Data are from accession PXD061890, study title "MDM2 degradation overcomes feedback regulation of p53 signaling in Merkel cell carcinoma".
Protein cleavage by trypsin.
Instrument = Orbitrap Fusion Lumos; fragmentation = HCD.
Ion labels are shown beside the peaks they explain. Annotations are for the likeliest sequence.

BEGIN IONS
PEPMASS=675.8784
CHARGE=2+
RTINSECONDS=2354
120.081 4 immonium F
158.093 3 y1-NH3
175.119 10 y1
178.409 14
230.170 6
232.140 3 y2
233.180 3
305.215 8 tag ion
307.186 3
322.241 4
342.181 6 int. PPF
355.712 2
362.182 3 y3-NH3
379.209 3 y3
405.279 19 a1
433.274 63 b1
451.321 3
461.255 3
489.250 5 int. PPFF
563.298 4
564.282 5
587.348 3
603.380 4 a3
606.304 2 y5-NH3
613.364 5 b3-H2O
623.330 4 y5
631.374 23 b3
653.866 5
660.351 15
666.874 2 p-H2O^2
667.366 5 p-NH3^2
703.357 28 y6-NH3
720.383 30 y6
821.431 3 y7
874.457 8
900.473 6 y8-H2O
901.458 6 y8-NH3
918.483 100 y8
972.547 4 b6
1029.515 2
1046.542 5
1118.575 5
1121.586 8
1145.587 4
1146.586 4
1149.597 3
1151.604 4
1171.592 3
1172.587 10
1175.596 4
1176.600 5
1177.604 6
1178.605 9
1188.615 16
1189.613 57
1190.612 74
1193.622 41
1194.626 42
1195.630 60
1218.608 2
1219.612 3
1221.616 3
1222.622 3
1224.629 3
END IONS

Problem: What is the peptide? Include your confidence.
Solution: [TMTpro]-QPTPPFFGR - 99%

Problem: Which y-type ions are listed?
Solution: y1, y2, y3, y5, y6, y7 and y8.

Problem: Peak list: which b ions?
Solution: b1, b3 and b6.

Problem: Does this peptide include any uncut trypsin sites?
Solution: No missed sites.

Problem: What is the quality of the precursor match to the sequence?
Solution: The m/z should be 675.8781 in theory, so the error is +0.4 ppm.